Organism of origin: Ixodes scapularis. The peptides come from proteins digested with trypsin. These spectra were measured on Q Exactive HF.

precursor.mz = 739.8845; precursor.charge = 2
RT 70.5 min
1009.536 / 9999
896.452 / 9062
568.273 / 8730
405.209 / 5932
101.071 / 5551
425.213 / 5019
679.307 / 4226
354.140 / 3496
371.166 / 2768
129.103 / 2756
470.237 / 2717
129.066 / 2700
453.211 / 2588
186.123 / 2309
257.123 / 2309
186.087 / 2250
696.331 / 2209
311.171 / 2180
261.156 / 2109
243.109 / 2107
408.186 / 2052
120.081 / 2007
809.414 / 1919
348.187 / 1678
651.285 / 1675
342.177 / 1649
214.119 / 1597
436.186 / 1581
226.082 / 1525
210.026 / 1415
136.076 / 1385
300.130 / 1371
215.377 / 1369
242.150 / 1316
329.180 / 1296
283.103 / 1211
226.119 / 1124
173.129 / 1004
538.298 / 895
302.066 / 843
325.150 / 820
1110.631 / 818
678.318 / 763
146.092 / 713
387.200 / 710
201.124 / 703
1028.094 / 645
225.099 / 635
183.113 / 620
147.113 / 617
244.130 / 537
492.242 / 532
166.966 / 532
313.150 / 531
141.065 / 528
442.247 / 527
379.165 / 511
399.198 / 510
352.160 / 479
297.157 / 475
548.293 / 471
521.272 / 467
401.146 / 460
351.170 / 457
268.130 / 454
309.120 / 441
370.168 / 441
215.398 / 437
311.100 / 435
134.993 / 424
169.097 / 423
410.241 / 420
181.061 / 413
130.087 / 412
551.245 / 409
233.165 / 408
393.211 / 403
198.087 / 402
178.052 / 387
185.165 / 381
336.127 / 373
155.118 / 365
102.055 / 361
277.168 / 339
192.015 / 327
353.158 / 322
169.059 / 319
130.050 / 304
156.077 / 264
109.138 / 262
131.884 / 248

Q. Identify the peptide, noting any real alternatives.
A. AGQNVISLQYGSNK
How sure: firm

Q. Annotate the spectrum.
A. 1009.536 y(9) | 896.452 y(8) | 568.273 y(5) | 405.209 y(4) | 101.071 a(2) | 679.307 y(6)-NH3 | 354.140 b(4)-NH3 | 371.166 b(4) | 129.103 y(1)-H2O | 470.237 b(5) | 129.066 b(2) | 453.211 b(5)-NH3 | 186.123 internal NV-CO | 257.123 b(3) | 186.087 internal GQ | 696.331 y(6) | 311.171 internal SLQ-H2O | 261.156 y(2) | 243.109 internal QN | 809.414 y(7) | 348.187 y(3) | 342.177 internal QNV | 214.119 internal NV | 436.186 internal QYGS | 136.076 Imm-Y | 300.130 internal GQN | 242.150 internal LQ | 329.180 internal SLQ | 173.129 internal IS-CO | 678.318 y(6)-H2O | 387.200 y(4)-H2O | 201.124 internal IS | 183.113 internal IS-H2O | 147.113 y(1) | 244.130 y(2)-NH3 | 492.242 internal SLQY | 399.198 internal GQNV | 130.087 y(1)-NH3 | 551.245 y(5)-NH3 | 353.158 b(4)-H2O